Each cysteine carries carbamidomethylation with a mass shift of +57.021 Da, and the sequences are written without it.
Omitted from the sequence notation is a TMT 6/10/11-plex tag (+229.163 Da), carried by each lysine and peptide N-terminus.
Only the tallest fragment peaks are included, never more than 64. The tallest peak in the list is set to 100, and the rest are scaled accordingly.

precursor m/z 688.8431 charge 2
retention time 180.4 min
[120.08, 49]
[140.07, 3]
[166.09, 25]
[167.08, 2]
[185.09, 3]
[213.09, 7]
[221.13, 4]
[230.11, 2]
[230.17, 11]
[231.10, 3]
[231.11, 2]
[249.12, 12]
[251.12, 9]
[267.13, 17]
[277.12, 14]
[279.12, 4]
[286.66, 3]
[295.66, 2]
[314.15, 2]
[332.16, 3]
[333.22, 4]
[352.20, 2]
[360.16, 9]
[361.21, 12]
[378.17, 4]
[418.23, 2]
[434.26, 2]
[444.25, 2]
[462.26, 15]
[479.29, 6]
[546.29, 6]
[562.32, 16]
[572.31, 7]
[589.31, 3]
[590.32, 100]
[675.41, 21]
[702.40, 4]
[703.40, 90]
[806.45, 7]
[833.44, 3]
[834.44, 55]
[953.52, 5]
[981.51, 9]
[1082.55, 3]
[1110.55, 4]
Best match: MTQIMFETF (99%)
Mods: only the fixed ones | Calculated monoisotopic mass: 1375.6719 Da | Matched intensity: 90% | Cleavages seen: 8 of 8 | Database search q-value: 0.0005 | Measured neutral mass: 1375.672 Da | Residues whose order the peaks leave open: none
Peak identities: 166.09 (y1), 267.13 (y2), 361.21 (b1), 462.26 (b2), 590.32 (b3), 703.40 (b4), 834.44 (b5), 981.51 (b6), 1110.55 (b7), 249.12 (y2-H2O), 378.17 (y3-H2O), 444.25 (b2-H2O), 572.31 (b3-H2O), 333.22 (a1), 434.26 (a2), 562.32 (a3), 675.41 (a4), 806.45 (a5), 953.52 (a6), 1082.55 (a7), 213.09 (internal ET-H2O), 230.11 (internal TQ), 231.10 (internal ET), 251.12 (internal MF-CO), 277.12 (internal FE), 279.12 (internal MF), 120.08 (F immonium), 230.17 (intact tag)

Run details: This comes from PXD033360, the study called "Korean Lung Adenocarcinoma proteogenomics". The sample comes from Homo sapiens. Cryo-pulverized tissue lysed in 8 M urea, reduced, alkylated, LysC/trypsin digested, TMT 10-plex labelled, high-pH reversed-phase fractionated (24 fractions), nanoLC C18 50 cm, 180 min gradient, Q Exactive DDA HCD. Conditions of this sample: material: lung tissue; clinical group: never-smoker lung adenocarcinoma without EGFR or ALK alteration; extract: tryptic peptides, high-pH reversed-phase fraction, global proteome; fraction: 8. The protease here was trypsin. MS instrument: Q Exactive | fragmentation: HCD.